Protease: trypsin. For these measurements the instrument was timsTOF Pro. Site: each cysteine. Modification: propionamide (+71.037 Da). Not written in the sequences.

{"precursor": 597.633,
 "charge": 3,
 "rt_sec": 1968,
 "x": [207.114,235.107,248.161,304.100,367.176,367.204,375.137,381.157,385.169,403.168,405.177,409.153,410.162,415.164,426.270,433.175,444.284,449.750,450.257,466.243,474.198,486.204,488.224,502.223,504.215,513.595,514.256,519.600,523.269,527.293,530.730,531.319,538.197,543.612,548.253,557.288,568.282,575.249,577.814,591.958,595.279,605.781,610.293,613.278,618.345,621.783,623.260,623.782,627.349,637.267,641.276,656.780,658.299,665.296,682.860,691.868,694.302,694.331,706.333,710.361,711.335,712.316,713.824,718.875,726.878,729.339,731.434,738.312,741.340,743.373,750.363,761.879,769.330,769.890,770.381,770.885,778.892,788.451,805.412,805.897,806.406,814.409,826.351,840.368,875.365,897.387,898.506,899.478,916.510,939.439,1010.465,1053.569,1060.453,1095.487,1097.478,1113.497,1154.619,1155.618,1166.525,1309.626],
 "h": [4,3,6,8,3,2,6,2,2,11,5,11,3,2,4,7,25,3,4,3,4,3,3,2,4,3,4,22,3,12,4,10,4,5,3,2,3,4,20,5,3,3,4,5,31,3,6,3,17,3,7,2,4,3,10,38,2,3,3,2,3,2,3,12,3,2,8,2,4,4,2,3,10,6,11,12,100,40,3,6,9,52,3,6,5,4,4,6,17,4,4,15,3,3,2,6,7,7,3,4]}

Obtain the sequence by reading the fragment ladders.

Precursor neutral mass is 1789.877 Da (m/z 597.633, charge state 3+).

The y ions, taken from the C-terminus, build up from water plus a proton (19.018):
y2 248.161: +229.143 = a mass that would fit K + T
y4 444.284: +196.123 = a mass that would fit P + V
y5 531.319: +87.035 = S
y6 618.345: +87.026 = S
y7 731.434: +113.089 = L/I
y8 788.451: +57.017 = G
y9 916.510: +128.059 = Q
y10 1053.569: +137.059 = H
y11 1154.619: +101.050 = T
Gap between the last y ion and the whole peptide (MH+): 636.27 = a gap, left open

b ladder from the N-terminus, baseline proton = 1.007:
b2 235.107: +234.100 = a mass that would fit A + Y, or F + S, or H + P
b3 409.153: +174.046 = C(+71.04)
b4 538.197: +129.044 = E
b5 637.267: +99.070 = V
b6 738.312: +101.045 = T
b7 875.365: +137.053 = H
b9 1060.453: +185.088 = a mass that would fit A + N, or G + Q

The steps fix <234.100>CEVTHQGLSS<196.123><229.143>, where a mass stands for residues that they leave open. Leu and Ile weigh the same, so both are written L.

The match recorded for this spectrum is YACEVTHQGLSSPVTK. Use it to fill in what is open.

234.100 = YA (calculated 234.100)
196.123 = PV (calculated 196.121)
229.143 = TK (calculated 229.143)
Its calculated mass is 1789.867 Da, and the precursor gives 1789.877.

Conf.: 99%
Labelled peaks: {"207.11": "a2", "235.11": "b2", "248.16": "y2", "381.16": "a3", "403.17": "int. CEV", "409.15": "b3", "426.27": "y4-H2O", "444.28": "y4", "449.75": "y9-H2O(2+)", "466.24": "int. VTHQ", "502.22": "b8(2+)", "504.22": "int. CEVT", "519.60": "y14(3+)", "527.29": "y10(2+)", "530.73": "b9(2+)", "531.32": "y5", "538.20": "b4", "577.81": "y11(2+)", "591.96": "precursor-NH3(3+)", "618.35": "y6", "621.78": "b11-H2O(2+)", "627.35": "y12(2+)", "637.27": "b5", "665.30": "b12-H2O(2+)", "682.86": "y13-H2O(2+)", "691.87": "y13(2+)", "713.82": "b13-H2O(2+)", "731.43": "y7", "738.31": "b6", "769.89": "y14-H2O(2+)", "770.38": "y14-NH3(2+)", "770.89": "y14-NH3(2+) 13C", "778.89": "y14(2+)", "788.45": "y8", "805.41": "y15-H2O(2+)", "805.90": "y15-NH3(2+)", "806.41": "y15-NH3(2+) 13C", "814.41": "y15(2+)", "875.37": "b7", "898.51": "y9-H2O", "899.48": "y9-NH3", "916.51": "y9", "1053.57": "y10", "1060.45": "b9", "1154.62": "y11", "1155.62": "y11 13C"}